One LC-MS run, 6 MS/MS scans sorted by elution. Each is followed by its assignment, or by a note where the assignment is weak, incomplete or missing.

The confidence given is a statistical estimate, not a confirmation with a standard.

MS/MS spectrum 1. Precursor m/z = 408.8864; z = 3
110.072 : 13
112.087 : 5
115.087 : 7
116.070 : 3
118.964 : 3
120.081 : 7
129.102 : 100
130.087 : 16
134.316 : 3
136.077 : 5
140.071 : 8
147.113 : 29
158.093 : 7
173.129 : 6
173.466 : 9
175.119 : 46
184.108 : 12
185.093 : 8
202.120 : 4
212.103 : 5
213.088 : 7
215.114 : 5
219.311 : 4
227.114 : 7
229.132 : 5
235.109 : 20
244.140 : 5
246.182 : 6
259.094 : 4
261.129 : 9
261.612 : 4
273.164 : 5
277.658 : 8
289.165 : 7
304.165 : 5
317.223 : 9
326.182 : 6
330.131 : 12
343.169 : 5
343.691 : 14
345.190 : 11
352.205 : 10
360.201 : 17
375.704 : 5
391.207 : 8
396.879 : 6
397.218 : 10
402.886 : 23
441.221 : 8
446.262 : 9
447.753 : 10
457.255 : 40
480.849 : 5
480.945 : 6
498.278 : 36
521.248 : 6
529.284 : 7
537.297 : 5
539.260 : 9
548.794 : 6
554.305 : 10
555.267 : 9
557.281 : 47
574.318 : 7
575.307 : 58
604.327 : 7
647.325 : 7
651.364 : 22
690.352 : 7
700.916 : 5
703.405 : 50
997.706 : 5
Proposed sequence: no reliable match

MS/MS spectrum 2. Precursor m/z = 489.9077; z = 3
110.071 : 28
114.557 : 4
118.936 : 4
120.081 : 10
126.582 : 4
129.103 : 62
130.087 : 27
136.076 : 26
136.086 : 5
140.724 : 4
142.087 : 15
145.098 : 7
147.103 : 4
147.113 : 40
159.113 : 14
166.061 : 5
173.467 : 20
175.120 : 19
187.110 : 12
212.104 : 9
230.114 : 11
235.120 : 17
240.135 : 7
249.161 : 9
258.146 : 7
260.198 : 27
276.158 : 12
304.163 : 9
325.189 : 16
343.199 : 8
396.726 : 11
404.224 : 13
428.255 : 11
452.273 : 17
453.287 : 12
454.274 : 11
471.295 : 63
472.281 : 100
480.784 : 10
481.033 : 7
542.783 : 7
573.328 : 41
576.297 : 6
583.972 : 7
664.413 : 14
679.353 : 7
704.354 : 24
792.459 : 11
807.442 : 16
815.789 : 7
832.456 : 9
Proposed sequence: no confident match

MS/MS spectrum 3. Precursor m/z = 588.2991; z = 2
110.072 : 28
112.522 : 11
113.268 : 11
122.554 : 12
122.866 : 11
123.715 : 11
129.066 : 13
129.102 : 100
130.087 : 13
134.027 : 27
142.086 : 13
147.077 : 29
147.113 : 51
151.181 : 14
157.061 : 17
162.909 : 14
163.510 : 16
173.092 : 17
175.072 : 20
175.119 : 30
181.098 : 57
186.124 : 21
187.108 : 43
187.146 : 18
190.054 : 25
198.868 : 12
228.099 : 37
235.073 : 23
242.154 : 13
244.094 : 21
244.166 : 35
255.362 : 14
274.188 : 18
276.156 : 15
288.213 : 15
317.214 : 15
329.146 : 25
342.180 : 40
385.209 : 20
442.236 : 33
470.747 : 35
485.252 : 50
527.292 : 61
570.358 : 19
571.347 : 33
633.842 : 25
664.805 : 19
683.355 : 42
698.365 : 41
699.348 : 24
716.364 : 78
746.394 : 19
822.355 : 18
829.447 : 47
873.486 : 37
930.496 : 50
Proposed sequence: SSATIQNETPK
Probability: 0.95
Order not fixed by the main ion series: Q6-T9
Peak annotations: 129.102 -> y1-H2O; 716.364 -> y6; 147.113 -> y1; 930.496 -> y8; 829.447 -> y7; 228.099 -> b3-H2O; 244.166 -> y2; 442.236 -> b5-H2O; 147.077 -> a2; 329.146 -> b4-H2O; 175.072 -> b2; 157.061 -> b2-H2O; 130.087 -> y1-NH3

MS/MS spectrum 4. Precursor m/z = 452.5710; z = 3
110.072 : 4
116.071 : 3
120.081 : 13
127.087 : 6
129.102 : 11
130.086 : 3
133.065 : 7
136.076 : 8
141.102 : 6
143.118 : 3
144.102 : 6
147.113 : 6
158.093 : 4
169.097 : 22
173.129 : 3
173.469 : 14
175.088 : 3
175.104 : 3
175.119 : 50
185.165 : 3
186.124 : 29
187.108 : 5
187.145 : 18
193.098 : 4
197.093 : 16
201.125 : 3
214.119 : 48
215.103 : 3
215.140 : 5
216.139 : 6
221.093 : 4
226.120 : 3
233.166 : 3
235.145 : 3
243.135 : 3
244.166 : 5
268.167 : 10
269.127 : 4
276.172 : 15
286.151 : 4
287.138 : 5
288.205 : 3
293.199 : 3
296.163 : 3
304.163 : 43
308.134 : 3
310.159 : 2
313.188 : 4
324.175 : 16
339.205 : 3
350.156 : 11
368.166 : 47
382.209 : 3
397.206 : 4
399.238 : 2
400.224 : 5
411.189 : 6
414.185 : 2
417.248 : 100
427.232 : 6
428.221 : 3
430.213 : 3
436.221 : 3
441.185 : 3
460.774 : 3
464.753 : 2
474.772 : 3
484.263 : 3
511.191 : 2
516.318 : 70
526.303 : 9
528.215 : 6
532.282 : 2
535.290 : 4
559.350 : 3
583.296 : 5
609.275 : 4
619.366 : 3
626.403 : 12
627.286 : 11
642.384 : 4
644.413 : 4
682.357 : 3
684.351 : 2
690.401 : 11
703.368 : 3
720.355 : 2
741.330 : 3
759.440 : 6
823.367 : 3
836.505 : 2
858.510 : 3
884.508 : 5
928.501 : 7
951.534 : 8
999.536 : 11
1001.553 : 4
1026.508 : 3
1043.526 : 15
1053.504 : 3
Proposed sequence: not identified

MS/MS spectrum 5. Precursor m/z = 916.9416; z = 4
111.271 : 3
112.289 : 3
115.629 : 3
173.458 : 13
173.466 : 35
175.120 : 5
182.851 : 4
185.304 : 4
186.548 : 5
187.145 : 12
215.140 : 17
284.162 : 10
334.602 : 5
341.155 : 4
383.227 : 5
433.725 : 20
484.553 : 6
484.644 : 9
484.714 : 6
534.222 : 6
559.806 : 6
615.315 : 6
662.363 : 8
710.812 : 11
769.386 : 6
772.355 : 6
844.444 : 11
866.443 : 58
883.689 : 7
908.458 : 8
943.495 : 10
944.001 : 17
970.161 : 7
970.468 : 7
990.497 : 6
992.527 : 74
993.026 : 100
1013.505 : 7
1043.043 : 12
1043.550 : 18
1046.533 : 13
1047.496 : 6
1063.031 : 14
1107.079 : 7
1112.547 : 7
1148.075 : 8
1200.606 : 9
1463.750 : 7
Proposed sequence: none found

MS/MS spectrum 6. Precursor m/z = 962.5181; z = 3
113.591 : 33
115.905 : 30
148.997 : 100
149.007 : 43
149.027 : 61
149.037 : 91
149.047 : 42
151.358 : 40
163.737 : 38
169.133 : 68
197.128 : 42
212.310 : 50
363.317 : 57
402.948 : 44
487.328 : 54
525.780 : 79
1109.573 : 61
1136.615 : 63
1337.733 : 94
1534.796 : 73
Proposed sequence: no peptide assigned

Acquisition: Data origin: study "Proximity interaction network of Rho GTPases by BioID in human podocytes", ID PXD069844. Sample from Homo sapiens. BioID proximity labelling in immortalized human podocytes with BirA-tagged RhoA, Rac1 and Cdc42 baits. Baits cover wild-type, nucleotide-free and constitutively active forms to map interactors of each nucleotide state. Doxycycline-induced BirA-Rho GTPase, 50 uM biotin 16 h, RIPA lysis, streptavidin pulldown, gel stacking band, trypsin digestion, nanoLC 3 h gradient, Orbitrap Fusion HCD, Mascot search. The digesting enzyme was trypsin. The mass spectrometer was Orbitrap Fusion.